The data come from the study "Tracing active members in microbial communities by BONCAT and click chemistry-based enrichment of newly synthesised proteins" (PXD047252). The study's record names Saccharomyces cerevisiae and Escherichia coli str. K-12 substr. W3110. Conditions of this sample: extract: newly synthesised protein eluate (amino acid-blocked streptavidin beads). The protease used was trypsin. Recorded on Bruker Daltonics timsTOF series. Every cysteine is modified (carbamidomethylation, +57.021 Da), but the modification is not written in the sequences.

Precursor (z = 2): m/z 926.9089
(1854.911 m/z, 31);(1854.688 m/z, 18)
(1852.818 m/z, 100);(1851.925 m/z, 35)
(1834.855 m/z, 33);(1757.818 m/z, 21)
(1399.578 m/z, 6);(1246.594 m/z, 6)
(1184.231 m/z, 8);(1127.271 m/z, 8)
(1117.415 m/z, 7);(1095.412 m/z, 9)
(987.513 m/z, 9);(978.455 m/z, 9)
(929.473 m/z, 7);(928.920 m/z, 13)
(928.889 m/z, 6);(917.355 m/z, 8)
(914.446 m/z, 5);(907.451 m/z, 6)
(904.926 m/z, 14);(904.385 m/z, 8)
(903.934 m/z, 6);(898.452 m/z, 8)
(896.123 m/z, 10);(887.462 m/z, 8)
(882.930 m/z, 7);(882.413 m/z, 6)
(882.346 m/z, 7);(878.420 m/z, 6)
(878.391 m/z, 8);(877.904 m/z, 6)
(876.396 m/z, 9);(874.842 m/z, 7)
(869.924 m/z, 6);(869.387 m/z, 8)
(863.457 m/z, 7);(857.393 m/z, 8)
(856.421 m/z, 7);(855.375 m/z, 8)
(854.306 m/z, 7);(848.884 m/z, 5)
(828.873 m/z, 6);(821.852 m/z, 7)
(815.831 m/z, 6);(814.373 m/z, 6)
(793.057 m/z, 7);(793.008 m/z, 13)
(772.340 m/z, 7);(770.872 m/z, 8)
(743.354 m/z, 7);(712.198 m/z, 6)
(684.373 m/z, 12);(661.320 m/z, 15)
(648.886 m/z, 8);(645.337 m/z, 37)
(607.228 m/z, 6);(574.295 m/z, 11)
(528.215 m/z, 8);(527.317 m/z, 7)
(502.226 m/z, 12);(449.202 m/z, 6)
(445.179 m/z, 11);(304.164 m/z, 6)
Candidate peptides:
#1 GAEADYTEEEIAQAAER - 0.80
#2 something unlisted - 0.20
Observed mass: 1851.803 Da
Matched peaks: {"y2": 304.164, "y5": 574.295, "b6": 607.228, "y6": 645.337, "y8": 887.462, "b10": 1095.412, "y11": 1246.594, "precursor": 1852.818}